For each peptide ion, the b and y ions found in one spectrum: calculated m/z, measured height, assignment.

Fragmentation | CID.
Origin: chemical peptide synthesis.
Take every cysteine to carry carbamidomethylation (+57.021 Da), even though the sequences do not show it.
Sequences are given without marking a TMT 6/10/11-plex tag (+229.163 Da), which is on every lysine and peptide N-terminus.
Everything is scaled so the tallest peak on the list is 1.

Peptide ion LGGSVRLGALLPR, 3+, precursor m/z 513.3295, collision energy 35
mz[175.1190]=0.12 [y1]
mz[249.6736]=0.02 [y4(2+)]
mz[272.1717]=0.12 [y2]
mz[285.1921]=0.02 [y5(2+)]
mz[313.7029]=0.05 [y6(2+)]
mz[343.2543]=0.12 [b1]
mz[370.2449]=0.02 [y7(2+)]
mz[385.2558]=0.11 [y3]
mz[400.2757]=0.90 [b2]
mz[448.2954]=0.15 [y8(2+)]
mz[456.7950]=0.12 [b7(2+)]
mz[457.2972]=0.11 [b3]
mz[485.3058]=1.00 [b8(2+)]
mz[497.8297]=0.40 [y9(2+)]
mz[498.3398]=0.63 [y4]
mz[520.8243]=0.12 [b9(2+)]
mz[541.3456]=0.03 [y10(2+)]
mz[544.3292]=0.19 [b4]
mz[569.3770]=0.17 [y5]
mz[577.3664]=0.52 [b10(2+)]
mz[598.3671]=0.28 [y12(2+)]
mz[626.3984]=0.44 [y6]
mz[633.9084]=0.89 [b11(2+)]
mz[643.3976]=0.21 [b5]
mz[682.4348]=0.31 [b12(2+)]
mz[739.4825]=0.28 [y7]
mz[895.5836]=0.02 [y8]
mz[1153.7255]=0.02 [b10]

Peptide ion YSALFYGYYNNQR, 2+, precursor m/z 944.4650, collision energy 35
mz[303.1775]=0.01 [y2]
mz[393.2336]=0.26 [b1]
mz[417.2205]=0.03 [y3]
mz[480.2656]=0.41 [b2]
mz[531.2634]=0.09 [y4]
mz[551.3027]=0.70 [b3]
mz[664.3867]=1.00 [b4]
mz[694.3267]=0.19 [y5]
mz[811.4551]=0.88 [b5]
mz[857.3900]=0.19 [y6]
mz[914.4115]=0.85 [y7]
mz[974.5185]=0.41 [b6]
mz[1031.5399]=0.36 [b7]
mz[1077.4749]=0.86 [y8]
mz[1194.6033]=0.31 [b8]
mz[1224.5432]=0.99 [y9]
mz[1337.6273]=0.43 [y10]
mz[1357.6666]=0.15 [b9]
mz[1408.6644]=0.27 [y11]
mz[1471.7096]=0.09 [b10]
mz[1495.6964]=0.58 [y12]
mz[1585.7524]=0.07 [b11]
mz[1713.8110]=0.09 [b12]

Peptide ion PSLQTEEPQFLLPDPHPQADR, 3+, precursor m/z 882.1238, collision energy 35
mz[362.1803]=0.01 [y6(2+)]
mz[410.7067]=0.39 [y7(2+)]
mz[414.2550]=0.02 [b2]
mz[516.7465]=0.15 [y9(2+)]
mz[527.3391]=0.03 [b3]
mz[573.2885]=0.08 [y10(2+)]
mz[586.2944]=0.47 [y5]
mz[629.8306]=0.01 [y11(2+)]
mz[655.3976]=0.08 [b4]
mz[703.3647]=0.02 [y12(2+)]
mz[723.3533]=0.02 [y6]
mz[756.4453]=0.06 [b5]
mz[815.9205]=0.13 [y14(2+)]
mz[820.4060]=0.66 [y7]
mz[885.4879]=0.07 [b6]
mz[935.4330]=0.03 [y8]
mz[1014.5305]=0.79 [b7]
mz[1030.0386]=0.20 [b16(2+)]
mz[1032.4857]=1.00 [y9]
mz[1142.5942]=0.03 [b18(2+)]
mz[1145.5698]=0.17 [y10]
mz[1178.1128]=0.02 [b19(2+)]
mz[1235.6262]=0.09 [b20(2+)]
mz[1239.6418]=0.09 [b9]
mz[1258.6538]=0.05 [y11]
mz[1386.7102]=0.04 [b10]
mz[1405.7223]=0.02 [y12]
mz[1499.7943]=0.05 [b11]
mz[1612.8784]=0.11 [b12]
mz[1824.9581]=0.15 [b14]

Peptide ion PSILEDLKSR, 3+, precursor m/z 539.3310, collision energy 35
mz[175.1190]=0.03 [y1]
mz[310.2081]=0.01 [y3(2+)]
mz[366.7501]=1.00 [y4(2+)]
mz[414.2550]=0.03 [b2]
mz[424.2636]=0.45 [y5(2+)]
mz[488.7849]=0.01 [y6(2+)]
mz[527.3391]=0.11 [b3]
mz[545.3269]=0.01 [y7(2+)]
mz[601.8690]=0.01 [y8(2+)]
mz[619.4089]=0.04 [y3]
mz[640.4232]=0.08 [b4]
mz[645.3849]=0.05 [y9(2+)]
mz[677.9210]=0.11 [b8(2+)]
mz[721.4370]=0.20 [b9(2+)]
mz[732.4929]=0.06 [y4]
mz[769.4657]=0.14 [b5]
mz[847.5199]=0.01 [y5]
mz[884.4927]=0.37 [b6]

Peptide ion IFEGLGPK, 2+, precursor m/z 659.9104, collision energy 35
mz[343.2543]=0.46 [b1]
mz[376.2757]=0.18 [y1]
mz[473.3285]=0.49 [y2]
mz[488.7869]=0.02 [y7(2+)]
mz[490.3227]=0.27 [b2]
mz[530.3500]=0.76 [y3]
mz[619.3653]=0.74 [b3]
mz[643.4340]=0.16 [y4]
mz[676.3867]=0.33 [b4]
mz[700.4555]=0.83 [y5]
mz[789.4708]=0.59 [b5]
mz[829.4981]=0.32 [y6]
mz[846.4922]=0.44 [b6]
mz[943.5450]=0.02 [b7]
mz[976.5665]=1.00 [y7]